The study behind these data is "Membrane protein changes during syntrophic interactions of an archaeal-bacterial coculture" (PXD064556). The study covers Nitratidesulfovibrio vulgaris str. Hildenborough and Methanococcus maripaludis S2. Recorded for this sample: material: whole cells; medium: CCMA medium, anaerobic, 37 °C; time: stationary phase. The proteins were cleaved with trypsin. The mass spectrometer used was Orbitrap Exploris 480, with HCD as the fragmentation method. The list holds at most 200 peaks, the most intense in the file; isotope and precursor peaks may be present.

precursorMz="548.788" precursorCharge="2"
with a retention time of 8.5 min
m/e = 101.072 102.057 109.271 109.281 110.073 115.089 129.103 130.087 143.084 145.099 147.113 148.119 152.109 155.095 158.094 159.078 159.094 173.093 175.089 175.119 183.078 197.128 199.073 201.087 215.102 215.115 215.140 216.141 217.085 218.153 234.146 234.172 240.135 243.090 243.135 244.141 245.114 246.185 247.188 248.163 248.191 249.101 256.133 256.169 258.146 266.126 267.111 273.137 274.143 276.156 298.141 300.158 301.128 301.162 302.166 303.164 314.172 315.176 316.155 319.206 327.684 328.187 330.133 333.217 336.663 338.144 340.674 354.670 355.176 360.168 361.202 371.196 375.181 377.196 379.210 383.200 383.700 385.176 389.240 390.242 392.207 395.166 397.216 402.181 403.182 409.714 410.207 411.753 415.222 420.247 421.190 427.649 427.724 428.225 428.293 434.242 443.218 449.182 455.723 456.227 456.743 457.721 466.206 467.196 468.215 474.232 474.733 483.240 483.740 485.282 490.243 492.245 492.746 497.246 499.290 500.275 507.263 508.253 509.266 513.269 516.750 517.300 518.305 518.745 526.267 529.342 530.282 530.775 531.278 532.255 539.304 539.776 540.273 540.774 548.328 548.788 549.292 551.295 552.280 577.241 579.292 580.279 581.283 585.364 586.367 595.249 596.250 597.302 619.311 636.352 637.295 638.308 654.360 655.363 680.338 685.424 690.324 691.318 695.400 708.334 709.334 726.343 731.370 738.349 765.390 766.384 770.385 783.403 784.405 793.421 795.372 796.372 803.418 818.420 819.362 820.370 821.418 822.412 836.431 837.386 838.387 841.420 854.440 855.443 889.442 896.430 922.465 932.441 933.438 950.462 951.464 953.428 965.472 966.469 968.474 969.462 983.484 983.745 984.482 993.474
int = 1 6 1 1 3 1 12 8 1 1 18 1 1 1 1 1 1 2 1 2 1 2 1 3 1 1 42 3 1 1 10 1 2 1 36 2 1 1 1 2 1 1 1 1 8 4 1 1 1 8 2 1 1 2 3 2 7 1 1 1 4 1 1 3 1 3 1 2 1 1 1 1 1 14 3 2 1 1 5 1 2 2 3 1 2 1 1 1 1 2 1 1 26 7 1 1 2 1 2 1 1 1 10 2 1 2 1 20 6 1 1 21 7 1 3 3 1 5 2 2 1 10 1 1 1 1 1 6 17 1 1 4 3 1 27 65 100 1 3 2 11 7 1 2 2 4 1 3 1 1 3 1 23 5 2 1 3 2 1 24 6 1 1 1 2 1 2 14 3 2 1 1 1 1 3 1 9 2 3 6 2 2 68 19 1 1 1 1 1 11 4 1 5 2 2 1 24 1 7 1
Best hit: LEAEHQIEK
Estimated confidence: almost certain
Close rivals: none in contention
Theoretical neutral mass: 1095.5560 Da; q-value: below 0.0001; Species: Nitratidesulfovibrio vulgaris; Neutral mass: 1095.561 Da; Stretches of unproven order: none
Ions assigned: immonium Q = 101.07 | immonium E = 102.06 | immonium H = 110.07 | y1-H2O = 129.10 | y1-NH3 = 130.09 | y1 = 147.11 | y1 M+1 = 148.12 | int. EA-CO = 173.09 | int. EA-H2O = 183.08 | int. EA = 201.09 | a2 = 215.14 | a2 M+1 = 216.14 | b2 = 243.14 | b2 M+1 = 244.14 | int. EH-H2O = 249.10 | y2-H2O = 258.15 | int. HQ = 266.13 | int. EH = 267.11 | y2 = 276.16 | b3 = 314.17 | b3 M+1 = 315.18 | y5^2+ = 327.68 | y5^2+ M+1 = 328.19 | int. EAE = 330.13 | b6^2+ = 354.67 | int. QIE = 371.20 | int. HQI = 379.21 | y6-H2O^2+ = 383.20 | y6-H2O^2+ M+1 = 383.70 | y3 = 389.24 | y3 M+1 = 390.24 | y6^2+ = 392.21 | int. EHQ = 395.17 | a4 = 415.22 | y7^2+ = 427.72 | y7^2+ M+1 = 428.23 | b4 = 443.22 | int. AEHQ = 466.21 | y8-H2O^2+ = 483.24 | y8-H2O^2+ M+1 = 483.74 | y8^2+ = 492.25 | y8^2+ M+1 = 492.75 | y4-H2O = 499.29 | y4-NH3 = 500.28 | int. EHQI = 508.25 | y4 = 517.30 | y4 M+1 = 518.31 | precursor^2+ = 548.79 | a5 = 552.28 | b5 = 580.28 | b5 M+1 = 581.28 | y5-H2O = 636.35 | y5 = 654.36 | y5 M+1 = 655.36 | a6 = 680.34 | b6-H2O = 690.32 | b6 = 708.33 | b6 M+1 = 709.33 | y6-H2O = 765.39 | y6 = 783.40 | y6 M+1 = 784.41 | a7 = 793.42 | b7 = 821.42 | y7-H2O = 836.43 | y7 = 854.44 | y7 M+1 = 855.44 | a8 = 922.47 | b8 = 950.46 | b8 M+1 = 951.46 | y8-H2O = 965.47 | y8-H2O M+1 = 966.47 | y8 = 983.48 | y8 M+1 = 984.48